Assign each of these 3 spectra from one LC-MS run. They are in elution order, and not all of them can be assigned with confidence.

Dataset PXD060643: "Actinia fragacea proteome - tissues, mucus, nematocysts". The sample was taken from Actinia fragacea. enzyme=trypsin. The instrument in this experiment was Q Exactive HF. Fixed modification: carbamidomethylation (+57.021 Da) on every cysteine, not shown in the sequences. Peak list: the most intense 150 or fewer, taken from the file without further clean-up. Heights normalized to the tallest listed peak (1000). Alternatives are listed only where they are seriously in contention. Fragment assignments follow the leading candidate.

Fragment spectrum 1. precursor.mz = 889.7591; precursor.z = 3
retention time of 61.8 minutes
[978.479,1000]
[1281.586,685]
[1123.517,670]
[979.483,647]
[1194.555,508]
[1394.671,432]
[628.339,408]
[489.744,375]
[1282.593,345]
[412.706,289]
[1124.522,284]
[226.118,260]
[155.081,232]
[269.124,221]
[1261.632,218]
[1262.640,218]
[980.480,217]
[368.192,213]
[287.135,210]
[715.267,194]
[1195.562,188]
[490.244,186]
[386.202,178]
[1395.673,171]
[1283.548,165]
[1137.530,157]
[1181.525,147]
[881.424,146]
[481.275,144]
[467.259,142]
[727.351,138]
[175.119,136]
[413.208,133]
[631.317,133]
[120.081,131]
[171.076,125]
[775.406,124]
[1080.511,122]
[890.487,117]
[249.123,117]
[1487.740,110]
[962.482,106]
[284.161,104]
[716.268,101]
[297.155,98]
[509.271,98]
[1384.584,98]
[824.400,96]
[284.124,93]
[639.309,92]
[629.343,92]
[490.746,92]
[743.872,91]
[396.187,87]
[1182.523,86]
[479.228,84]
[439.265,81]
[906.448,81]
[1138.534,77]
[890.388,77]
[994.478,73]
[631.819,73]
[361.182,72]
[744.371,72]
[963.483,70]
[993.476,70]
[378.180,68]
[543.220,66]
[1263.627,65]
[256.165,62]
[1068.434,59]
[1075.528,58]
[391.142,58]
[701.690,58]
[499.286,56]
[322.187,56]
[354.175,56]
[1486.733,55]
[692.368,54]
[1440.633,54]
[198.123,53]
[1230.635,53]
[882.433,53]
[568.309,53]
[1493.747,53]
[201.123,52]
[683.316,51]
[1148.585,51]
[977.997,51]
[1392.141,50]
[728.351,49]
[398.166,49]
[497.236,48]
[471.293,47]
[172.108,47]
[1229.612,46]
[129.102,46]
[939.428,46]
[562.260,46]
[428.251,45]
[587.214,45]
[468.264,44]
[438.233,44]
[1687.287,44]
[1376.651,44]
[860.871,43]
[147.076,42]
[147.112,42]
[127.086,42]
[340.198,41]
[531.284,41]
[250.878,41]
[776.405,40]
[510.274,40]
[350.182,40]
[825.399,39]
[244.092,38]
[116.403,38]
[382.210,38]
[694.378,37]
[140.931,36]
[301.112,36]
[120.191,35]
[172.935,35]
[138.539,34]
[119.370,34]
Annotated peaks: 175.119 -> y1; 727.351 -> y7; 824.400 -> y8; 412.706 -> y8(2+); 881.424 -> y9; 978.479 -> y10; 489.744 -> y10(2+); 1148.585 -> y12; 1261.632 -> y13; 631.317 -> y13(2+); 1486.733 -> y16; 743.872 -> y16(2+); 587.214 -> b6; 715.267 -> b8; 1068.434 -> b13; 1181.525 -> b14; 226.118 -> GAP internal; 284.124 -> PGE internal; 284.161 -> P[Oxidation]GL internal; 297.155 -> APGA internal; 354.175 -> PGAAG internal; 396.187 -> PGAP[Oxidation]G internal; 438.233 -> P[Oxidation]GLPG internal; 467.259 -> PGAAGL internal; 509.271 -> PGAP[Oxidation]GL internal; 543.220 -> PGEMGA internal; 413.208 -> y8(2+) isotope; 468.264 -> PGAAGL internal isotope; 490.244 -> y10(2+) isotope; 490.746 -> y10(2+) 2nd isotope; 510.274 -> PGAP[Oxidation]GL internal isotope; 631.819 -> y13(2+) isotope; 716.268 -> b8 isotope; 728.351 -> y7 isotope; 744.371 -> y16(2+) isotope; 825.399 -> y8 isotope; 882.433 -> y9 isotope; 979.483 -> y10 isotope; 980.480 -> y10 2nd isotope; 1182.523 -> b14 isotope; 1262.640 -> y13 isotope
Sequence: GDPGEMGAPGAAGLPGAP[Oxidation]GLPGPP[Oxidation]GPMGPR (25%); alternatively GDPGEMGAPGAAGLPGAP[Oxidation]GLPGPPGPM[Oxidation]GPR (10%)
The doubt is over which residue is modified.
Observed mass: 2666.255 Da

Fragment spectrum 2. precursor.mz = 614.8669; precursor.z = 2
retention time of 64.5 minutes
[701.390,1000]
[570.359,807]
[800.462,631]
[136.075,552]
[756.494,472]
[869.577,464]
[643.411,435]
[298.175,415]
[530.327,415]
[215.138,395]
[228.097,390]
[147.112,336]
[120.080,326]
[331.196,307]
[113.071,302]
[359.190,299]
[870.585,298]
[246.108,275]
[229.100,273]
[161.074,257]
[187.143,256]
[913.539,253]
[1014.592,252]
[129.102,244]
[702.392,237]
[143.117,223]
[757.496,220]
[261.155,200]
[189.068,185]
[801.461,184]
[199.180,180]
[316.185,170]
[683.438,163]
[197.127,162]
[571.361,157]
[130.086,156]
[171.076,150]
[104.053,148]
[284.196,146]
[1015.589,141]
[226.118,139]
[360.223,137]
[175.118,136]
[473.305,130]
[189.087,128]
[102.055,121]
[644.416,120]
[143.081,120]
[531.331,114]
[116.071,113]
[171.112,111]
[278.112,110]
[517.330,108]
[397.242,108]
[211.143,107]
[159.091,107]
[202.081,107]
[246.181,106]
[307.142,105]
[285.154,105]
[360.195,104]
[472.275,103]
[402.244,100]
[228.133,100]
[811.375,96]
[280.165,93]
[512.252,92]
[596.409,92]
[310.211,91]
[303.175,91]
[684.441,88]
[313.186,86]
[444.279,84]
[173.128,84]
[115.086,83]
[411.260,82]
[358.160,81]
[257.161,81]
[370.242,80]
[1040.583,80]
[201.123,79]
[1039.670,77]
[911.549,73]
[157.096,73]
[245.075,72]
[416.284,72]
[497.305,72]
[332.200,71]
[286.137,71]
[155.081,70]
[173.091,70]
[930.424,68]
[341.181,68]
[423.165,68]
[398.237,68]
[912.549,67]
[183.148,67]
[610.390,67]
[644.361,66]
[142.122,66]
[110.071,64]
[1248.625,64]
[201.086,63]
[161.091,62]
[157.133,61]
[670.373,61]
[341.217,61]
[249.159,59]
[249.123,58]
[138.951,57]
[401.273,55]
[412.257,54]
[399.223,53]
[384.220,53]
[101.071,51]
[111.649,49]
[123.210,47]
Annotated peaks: 175.118 -> y1; 303.175 -> y3; 402.244 -> y4; 644.361 -> y6; 701.390 -> y7; 800.462 -> y8; 913.539 -> y9; 1014.592 -> y10; 215.138 -> b2; 316.185 -> b3; 197.127 -> b2-H2O; 298.175 -> b3-H2O; 411.260 -> b4-H2O; 187.143 -> a2; 228.133 -> VGA internal; 286.137 -> VGE internal; 341.217 -> LVGA internal; 399.223 -> LVGE internal; 102.055 -> immonium E; 702.392 -> y7 isotope; 801.461 -> y8 isotope; 1015.589 -> y10 isotope
Sequence: LTTLVGELVGAR (99%)
Precursor error: +0.5 ppm; Cleavages seen: 8 of 11; Observed mass: 1227.719 Da; Specificity: one end was not made by the enzyme

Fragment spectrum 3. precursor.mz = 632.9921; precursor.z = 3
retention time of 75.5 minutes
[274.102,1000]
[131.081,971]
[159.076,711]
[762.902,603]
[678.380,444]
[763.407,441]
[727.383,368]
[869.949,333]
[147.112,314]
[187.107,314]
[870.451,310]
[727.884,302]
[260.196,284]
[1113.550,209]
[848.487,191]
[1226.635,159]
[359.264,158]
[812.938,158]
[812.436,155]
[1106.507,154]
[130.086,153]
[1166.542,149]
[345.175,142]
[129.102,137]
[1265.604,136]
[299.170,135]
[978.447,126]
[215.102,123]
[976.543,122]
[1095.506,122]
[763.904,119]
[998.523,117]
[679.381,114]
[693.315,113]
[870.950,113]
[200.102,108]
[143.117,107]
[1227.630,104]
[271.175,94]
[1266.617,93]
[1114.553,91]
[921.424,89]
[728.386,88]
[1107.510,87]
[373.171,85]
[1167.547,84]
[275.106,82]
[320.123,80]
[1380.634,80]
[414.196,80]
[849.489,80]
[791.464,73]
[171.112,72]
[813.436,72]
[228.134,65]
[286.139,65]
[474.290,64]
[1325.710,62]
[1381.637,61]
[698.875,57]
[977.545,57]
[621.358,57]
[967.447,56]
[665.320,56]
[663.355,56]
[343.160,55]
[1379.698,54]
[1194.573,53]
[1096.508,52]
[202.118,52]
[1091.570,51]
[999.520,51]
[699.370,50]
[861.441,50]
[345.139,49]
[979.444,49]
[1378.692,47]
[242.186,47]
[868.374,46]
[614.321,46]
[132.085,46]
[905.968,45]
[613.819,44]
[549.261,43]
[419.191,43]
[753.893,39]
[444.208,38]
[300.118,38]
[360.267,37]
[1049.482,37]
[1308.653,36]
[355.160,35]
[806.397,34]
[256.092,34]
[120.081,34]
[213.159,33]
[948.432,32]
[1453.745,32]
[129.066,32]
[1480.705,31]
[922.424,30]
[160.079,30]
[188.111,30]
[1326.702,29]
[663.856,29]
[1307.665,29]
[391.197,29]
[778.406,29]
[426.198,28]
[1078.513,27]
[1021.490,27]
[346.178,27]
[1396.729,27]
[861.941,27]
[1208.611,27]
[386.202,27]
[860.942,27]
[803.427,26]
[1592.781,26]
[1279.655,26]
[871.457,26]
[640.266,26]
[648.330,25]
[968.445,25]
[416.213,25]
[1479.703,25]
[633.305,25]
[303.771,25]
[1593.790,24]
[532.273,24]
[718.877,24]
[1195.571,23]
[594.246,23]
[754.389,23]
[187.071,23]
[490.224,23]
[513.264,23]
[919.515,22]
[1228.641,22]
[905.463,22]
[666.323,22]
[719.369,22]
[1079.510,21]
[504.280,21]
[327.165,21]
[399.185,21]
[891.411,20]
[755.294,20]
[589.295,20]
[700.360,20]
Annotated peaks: 147.112 -> y1; 260.196 -> y2; 359.264 -> y3; 474.290 -> y4; 621.358 -> y5; 678.380 -> y6; 791.464 -> y7; 848.487 -> y8; 919.515 -> y9; 976.543 -> y10; 1113.550 -> y11; 1226.635 -> y12; 613.819 -> y12(2+); 1325.710 -> y13; 663.355 -> y13(2+); 1396.729 -> y14; 698.875 -> y14(2+); 727.383 -> y15(2+); 762.902 -> y16(2+); 812.436 -> y17(2+); 869.949 -> y18(2+); 905.463 -> y19(2+); 159.076 -> b2; 274.102 -> b3; 373.171 -> b4; 444.208 -> b5; 921.424 -> b10; 978.447 -> b11; 1049.482 -> b12; 1106.507 -> b13; 129.102 -> y1-H2O; 130.086 -> y1-NH3; 242.186 -> y2-H2O; 718.877 -> y15-NH3(2+); 753.893 -> y16-H2O(2+); 803.427 -> y17-H2O(2+); 860.942 -> y18-H2O(2+); 861.441 -> y18-NH3(2+); 256.092 -> b3-H2O; 355.160 -> b4-H2O; 426.198 -> b5-H2O; 131.081 -> a2; 345.175 -> a4; 416.213 -> a5; 1021.490 -> a12; 1078.513 -> a13; 129.066 -> AG internal; 143.117 -> VA-CO internal; 171.112 -> VA internal; 187.071 -> AD internal; 187.107 -> DV-CO internal; 200.102 -> AGA internal; 213.159 -> VI internal; 215.102 -> DV internal; 228.134 -> VAG internal; 286.139 -> ADV internal; 299.170 -> VAGA internal; 320.123 -> GFD internal; 343.160 -> DVAG internal; 419.191 -> GFDV internal; 120.081 -> immonium F; 132.085 -> a2 isotope; 160.079 -> b2 isotope; 188.111 -> DV-CO internal isotope; 275.106 -> b3 isotope; 346.178 -> a4 isotope; 360.267 -> y3 isotope; 614.321 -> y12(2+) isotope; 663.856 -> y13(2+) isotope; 679.381 -> y6 isotope; 699.370 -> y14(2+) isotope; 727.884 -> y15(2+) isotope; 728.386 -> y15(2+) 2nd isotope; 754.389 -> y16-H2O(2+) isotope; 763.407 -> y16(2+) isotope; 763.904 -> y16(2+) 2nd isotope; 812.938 -> y17(2+) isotope; 813.436 -> y17(2+) 2nd isotope; 849.489 -> y8 isotope; 861.941 -> y18-NH3(2+) isotope; 870.451 -> y18(2+) isotope; 870.950 -> y18(2+) 2nd isotope; 871.457 -> y18(2+) 3rd isotope; 905.968 -> y19(2+) isotope; 922.424 -> b10 isotope; 977.545 -> y10 isotope; 979.444 -> b11 isotope; 1079.510 -> a13 isotope; 1107.510 -> b13 isotope; 1114.553 -> y11 isotope; 1227.630 -> y12 isotope; 1228.641 -> y12 2nd isotope
Sequence: SADVAGAVIDGAGLGFDVLK + a sodium ion in place of a proton (+21.982 Da) (site open) (90%)
Observed mass: 1895.954 Da